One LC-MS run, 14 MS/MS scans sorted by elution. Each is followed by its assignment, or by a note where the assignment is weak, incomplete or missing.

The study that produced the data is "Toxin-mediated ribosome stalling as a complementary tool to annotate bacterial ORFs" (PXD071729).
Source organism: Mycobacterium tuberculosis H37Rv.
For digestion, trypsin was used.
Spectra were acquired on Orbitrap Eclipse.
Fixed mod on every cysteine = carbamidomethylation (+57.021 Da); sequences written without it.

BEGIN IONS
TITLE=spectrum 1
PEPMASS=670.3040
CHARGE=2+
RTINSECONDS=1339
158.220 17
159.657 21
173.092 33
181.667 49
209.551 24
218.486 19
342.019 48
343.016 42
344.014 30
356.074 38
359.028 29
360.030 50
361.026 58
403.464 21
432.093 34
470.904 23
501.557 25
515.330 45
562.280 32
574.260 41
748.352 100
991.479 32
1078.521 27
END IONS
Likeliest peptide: CHM[+15.9949]HDAGAIVGR
ID confidence: about even, 40%
Runners-up: anything else, about even, 60%
Ions assigned:
y(5)	515.33

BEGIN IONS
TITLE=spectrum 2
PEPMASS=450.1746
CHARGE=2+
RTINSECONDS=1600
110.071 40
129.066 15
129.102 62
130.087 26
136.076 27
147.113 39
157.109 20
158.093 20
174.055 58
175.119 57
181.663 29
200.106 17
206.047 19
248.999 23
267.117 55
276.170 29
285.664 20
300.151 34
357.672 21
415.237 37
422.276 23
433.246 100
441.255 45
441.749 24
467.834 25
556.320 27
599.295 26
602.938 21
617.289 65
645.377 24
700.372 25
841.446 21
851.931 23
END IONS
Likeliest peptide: no reliable match

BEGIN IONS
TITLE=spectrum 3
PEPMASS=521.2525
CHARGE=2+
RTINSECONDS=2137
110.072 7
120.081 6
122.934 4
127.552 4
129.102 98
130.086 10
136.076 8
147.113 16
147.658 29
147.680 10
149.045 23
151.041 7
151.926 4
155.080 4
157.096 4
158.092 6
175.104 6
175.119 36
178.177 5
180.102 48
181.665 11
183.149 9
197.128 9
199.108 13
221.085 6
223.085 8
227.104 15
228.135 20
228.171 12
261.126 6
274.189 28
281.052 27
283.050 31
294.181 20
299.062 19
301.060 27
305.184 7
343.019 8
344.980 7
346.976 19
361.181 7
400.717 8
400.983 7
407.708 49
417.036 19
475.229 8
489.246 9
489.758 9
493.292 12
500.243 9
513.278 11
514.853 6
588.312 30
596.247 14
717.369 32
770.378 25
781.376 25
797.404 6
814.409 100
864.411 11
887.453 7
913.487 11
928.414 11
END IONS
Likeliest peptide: LM[+15.9949]DTIM[+15.9949]SAK
ID confidence: highly likely, 90%
Ions assigned:
y(1)-H2O	129.10
y(1)-NH3	130.09
y(1)	147.11
b(2)-CH4SO	197.13
b(2)	261.13
y(3)	305.18
y(7)	781.38
y(8)-CH4SO	864.41
y(8)	928.41

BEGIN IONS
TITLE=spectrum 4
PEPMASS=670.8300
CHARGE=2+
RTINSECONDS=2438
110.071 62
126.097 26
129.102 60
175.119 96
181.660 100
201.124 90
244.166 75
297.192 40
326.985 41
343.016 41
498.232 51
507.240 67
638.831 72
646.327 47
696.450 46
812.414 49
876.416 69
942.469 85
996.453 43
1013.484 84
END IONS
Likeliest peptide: DIVHTEGPM[+15.9949]TPK
ID confidence: highly likely, 90%
Ions assigned:
imm H	110.07
y(1)-H2O	129.10
a(2)	201.12
y(2)	244.17
y(9)-H2O 2+	498.23
y(9) 2+	507.24
prec-CH4SO 2+	638.83
y(6)	646.33
y(8)-CH4SO	812.41
y(8)	876.42
b(9)	996.45
y(9)	1013.48

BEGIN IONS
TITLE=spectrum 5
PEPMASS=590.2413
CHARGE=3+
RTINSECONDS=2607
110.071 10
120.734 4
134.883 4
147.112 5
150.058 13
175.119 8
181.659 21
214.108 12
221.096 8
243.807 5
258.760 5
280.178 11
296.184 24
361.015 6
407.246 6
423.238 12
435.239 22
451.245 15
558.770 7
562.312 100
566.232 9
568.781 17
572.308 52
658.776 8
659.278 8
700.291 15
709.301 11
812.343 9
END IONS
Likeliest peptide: not identified

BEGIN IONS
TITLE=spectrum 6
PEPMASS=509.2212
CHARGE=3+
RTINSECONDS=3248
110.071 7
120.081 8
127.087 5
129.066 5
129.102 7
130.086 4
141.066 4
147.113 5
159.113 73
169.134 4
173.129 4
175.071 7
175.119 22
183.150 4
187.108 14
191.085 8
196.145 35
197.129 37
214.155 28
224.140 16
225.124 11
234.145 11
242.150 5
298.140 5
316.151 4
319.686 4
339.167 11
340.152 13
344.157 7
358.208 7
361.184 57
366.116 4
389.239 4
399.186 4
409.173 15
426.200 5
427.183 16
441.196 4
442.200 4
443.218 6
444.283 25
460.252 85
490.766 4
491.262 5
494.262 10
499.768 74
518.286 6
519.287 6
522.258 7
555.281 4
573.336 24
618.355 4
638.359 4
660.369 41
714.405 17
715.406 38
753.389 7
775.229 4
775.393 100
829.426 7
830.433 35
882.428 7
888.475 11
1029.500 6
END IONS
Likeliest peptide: M[+15.9949]AM[+15.9949]MFEDGHPLSK
ID confidence: about even, 45%
Runners-up: MAM[+15.9949]M[+15.9949]FEDGHPLSK, about even, 40%; anything else, less likely, 15%
Ions assigned for the leading candidate:
imm H	110.07
imm F	120.08
y(1)-H2O	129.10
y(1)-NH3	130.09
y(1)	147.11
a(2)	191.09
y(2)	234.15
y(6) 2+	319.69
b(3)	366.12
y(4)	444.28
y(6)	638.36
y(7)	753.39
y(8)	882.43
y(9)	1029.50
Probable co-eluting peptide: QLDSIVGER [z=2] - y(1) 175.12, b(2) 242.15, y(3) 361.18, y(4) 460.25, y(5) 573.34, y(6) 660.37, y(7) 775.39, y(8) 888.48

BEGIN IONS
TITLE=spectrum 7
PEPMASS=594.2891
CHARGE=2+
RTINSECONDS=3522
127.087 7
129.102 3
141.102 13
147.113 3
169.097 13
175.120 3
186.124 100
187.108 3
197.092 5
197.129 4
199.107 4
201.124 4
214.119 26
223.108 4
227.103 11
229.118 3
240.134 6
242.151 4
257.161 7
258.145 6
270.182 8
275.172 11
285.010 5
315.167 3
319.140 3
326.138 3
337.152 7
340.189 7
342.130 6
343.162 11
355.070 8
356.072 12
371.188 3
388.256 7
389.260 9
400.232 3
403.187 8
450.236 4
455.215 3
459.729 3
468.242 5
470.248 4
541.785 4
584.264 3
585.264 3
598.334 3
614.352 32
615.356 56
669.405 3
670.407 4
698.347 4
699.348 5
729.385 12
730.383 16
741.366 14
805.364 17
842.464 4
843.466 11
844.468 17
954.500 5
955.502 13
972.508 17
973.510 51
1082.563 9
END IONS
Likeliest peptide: no reliable match

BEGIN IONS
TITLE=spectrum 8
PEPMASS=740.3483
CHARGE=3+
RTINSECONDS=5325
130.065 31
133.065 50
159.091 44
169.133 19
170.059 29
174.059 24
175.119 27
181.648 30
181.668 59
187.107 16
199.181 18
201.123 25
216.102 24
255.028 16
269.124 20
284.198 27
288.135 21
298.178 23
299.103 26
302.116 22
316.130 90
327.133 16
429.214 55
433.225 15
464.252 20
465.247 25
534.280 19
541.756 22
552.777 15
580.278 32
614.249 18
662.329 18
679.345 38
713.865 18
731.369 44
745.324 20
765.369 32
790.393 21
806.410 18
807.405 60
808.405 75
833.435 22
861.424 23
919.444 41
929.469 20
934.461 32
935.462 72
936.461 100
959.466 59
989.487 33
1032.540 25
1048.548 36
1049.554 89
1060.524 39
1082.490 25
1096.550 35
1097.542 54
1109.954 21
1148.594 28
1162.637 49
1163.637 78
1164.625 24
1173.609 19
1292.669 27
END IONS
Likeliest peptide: [+42.0106]-MQPGGDM[+15.9949]SALLAQAQQMQQK
ID confidence: highly likely, 90%
Ions assigned:
b(1)	174.06
b(2)	302.12
y(4)	534.28
y(5)	662.33
y(6)	790.39
y(7)	861.42
y(18) 2+	959.47
y(8)	989.49
y(9)	1060.52
y(10)	1173.61

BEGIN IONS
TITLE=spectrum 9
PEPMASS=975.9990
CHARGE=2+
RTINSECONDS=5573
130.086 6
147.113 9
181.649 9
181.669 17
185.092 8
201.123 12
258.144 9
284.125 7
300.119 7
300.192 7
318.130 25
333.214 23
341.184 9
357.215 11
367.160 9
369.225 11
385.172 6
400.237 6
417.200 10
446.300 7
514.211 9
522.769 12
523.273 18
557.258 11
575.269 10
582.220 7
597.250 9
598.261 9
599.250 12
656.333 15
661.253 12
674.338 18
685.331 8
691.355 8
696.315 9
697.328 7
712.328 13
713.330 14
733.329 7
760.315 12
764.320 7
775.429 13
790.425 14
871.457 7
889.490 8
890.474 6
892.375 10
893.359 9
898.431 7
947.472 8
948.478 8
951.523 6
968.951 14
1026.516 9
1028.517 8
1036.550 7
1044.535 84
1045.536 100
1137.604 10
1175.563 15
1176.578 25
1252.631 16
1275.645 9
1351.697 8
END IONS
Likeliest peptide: SLVANDVDTFVVQYPQR
ID confidence: highly likely, 90%
Ions assigned:
b(2)	201.12
b(3)	300.19
y(3)	400.24
y(5)	691.36
y(6)	790.43
y(7)	889.49
y(8)	1036.55
y(9)	1137.60
y(10)	1252.63
y(11)	1351.70
Probable co-eluting peptide: TTDVTGVVTLPEGTEM[+15.9949]VMPGDNTNISVK [z=3] - y(1) 147.11, b(3) 318.13, y(3) 333.21, b(4) 417.20, y(4) 446.30, b(6) 575.27, b(7) 674.34, y(7) 775.43, y(10) 1044.54

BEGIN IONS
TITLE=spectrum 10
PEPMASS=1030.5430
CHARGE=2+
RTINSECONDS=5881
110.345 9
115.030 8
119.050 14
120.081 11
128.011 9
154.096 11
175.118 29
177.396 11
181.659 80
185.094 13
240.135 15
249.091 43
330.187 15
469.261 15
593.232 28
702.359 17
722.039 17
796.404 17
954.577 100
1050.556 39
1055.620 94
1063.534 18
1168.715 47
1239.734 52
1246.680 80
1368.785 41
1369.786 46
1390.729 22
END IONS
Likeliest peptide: M[+15.9949]TTQDVEAITPQTLINIR
ID confidence: highly likely, 90%
Ions assigned:
y(1)	175.12
b(2)	249.09
b(5)	593.23
y(8)	954.58
y(9)	1055.62
y(10)	1168.72
y(11)	1239.73
y(12)	1368.79
y(12) 13C	1369.79

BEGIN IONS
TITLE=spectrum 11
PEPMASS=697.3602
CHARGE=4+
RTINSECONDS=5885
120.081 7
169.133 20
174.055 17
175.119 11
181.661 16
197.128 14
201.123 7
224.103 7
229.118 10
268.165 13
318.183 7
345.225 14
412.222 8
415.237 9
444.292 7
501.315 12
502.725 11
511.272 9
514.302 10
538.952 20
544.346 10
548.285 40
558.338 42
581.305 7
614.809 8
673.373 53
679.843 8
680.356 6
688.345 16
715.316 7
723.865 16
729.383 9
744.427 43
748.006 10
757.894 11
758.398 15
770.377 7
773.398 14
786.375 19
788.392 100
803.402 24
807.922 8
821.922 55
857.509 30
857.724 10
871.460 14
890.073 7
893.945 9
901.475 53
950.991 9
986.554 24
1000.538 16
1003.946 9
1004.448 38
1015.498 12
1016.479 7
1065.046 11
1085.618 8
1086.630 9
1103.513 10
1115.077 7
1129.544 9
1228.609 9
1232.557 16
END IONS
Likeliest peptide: GSPVAFVVEGVHAHDVGQVLDDGGVAVR
ID confidence: highly likely, 90%
Ions assigned:
imm F	120.08
y(1)	175.12
b(3)-H2O	224.10
int(PVA)	268.17
int(VAF)	318.18
y(3)	345.23
b(5)	412.22
int(PVAF)	415.24
y(4)	444.29
y(5)	501.32
int(PVAFV)	514.30
y(6)	558.34
b(12)-H2O 2+	581.31
y(7)	673.37
y(8)-H2O	770.38
y(8)	788.39
b(18) 2+	893.95
y(9)	901.48
y(19) 2+	950.99
y(10)	1000.54
y(20) 2+	1015.50
y(21) 2+	1065.05

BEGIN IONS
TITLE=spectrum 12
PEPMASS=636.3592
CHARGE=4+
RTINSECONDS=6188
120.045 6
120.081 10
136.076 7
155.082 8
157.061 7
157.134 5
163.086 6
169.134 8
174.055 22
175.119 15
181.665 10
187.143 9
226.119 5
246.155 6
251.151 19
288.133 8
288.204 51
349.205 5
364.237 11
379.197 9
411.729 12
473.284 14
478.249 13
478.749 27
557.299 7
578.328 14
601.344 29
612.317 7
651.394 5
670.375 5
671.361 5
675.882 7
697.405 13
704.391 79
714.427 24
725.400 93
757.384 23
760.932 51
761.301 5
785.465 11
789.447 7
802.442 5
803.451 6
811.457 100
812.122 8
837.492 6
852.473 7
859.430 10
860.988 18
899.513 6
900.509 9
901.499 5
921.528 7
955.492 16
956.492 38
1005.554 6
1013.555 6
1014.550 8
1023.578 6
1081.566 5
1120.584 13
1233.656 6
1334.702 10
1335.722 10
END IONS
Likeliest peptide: LHLVDFPVTLGIRPNIPQEDLR
ID confidence: almost certain, 99%
Ions assigned:
imm F	120.08
y(1)	175.12
int(PQ)	226.12
b(2)	251.15
y(2)	288.20
b(3)	364.24
y(6) 2+	379.20
b(7) 2+	411.73
b(5)	578.33
y(11) 2+	675.88
a(6)	697.41
y(12) 2+	704.39
b(6)	725.40
y(6)	757.38
y(13) 2+	760.93
y(14)-H2O 2+	802.44
y(14) 2+	811.46
y(7)-H2O	852.47
y(15) 2+	860.99
y(16)-H2O 2+	900.51
b(8)	921.53
y(9)	1081.57

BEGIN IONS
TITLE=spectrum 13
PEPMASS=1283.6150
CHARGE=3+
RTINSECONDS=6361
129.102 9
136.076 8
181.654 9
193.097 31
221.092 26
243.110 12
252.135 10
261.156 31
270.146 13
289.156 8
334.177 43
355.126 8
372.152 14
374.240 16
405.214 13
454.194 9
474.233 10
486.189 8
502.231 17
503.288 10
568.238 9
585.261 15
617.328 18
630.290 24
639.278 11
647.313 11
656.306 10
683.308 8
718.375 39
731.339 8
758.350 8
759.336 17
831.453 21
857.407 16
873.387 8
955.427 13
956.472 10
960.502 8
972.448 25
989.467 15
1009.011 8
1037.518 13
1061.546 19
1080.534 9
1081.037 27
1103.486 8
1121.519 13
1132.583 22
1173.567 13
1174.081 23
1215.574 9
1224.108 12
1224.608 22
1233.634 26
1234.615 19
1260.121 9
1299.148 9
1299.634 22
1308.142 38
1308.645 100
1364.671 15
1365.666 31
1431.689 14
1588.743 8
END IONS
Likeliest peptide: GYLANQENVMNPATWSGTGVVASHMTATEITNELNK
ID confidence: almost certain, 99%
Ions assigned:
y(1)-H2O	129.10
imm Y	136.08
a(2)	193.10
b(2)	221.09
int(NQ)	243.11
int(PAT-H2O)	252.14
y(2)	261.16
int(PAT)	270.15
b(3)	334.18
int(NQE)	372.15
y(3)	374.24
b(4)	405.21
b(5)-NH3	502.23
y(4)	503.29
y(5)	617.33
b(6)-NH3	630.29
b(6)	647.31
y(6)	718.38
b(7)-H2O	758.35
b(7)-NH3	759.34
y(7)	831.45
b(8)-NH3	873.39
y(8)	960.50
b(9)-NH3	972.45
b(9)	989.47
y(9)	1061.55
y(21) 2+	1080.53
b(10)-NH3	1103.49
y(10)	1132.58
y(22) 2+	1173.57
y(23)-NH3 2+	1215.57
y(23) 2+	1224.11
y(23) 2+ 13C	1224.61
y(11)	1233.63
y(25)-H2O 2+	1299.15
y(25)-NH3 2+	1299.63
y(25) 2+	1308.14
y(25) 2+ 13C	1308.65
y(12)	1364.67
y(14)	1588.74

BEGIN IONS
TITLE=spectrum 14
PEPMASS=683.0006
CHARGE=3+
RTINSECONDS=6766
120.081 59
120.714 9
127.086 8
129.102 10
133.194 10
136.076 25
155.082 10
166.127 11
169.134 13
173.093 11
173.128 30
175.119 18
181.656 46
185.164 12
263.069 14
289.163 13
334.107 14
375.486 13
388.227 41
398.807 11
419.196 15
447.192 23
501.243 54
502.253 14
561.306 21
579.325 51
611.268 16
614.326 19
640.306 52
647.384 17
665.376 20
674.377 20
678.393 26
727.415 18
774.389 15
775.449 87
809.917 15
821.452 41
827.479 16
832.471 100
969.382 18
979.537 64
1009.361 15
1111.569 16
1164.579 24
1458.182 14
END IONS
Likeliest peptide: DM[+15.9949]ALYTEEVFGPVASVFR
ID confidence: almost certain, 99%
Ions assigned:
imm F	120.08
int(GP-CO)	127.09
imm Y	136.08
int(GP)	155.08
y(1)	175.12
b(2)	263.07
b(3)	334.11
y(7) 2+	388.23
a(4)	419.20
b(4)	447.19
y(5)	579.33
y(6)	678.39
y(7)	775.45
y(8)	832.47
b(8)	969.38
y(9)	979.54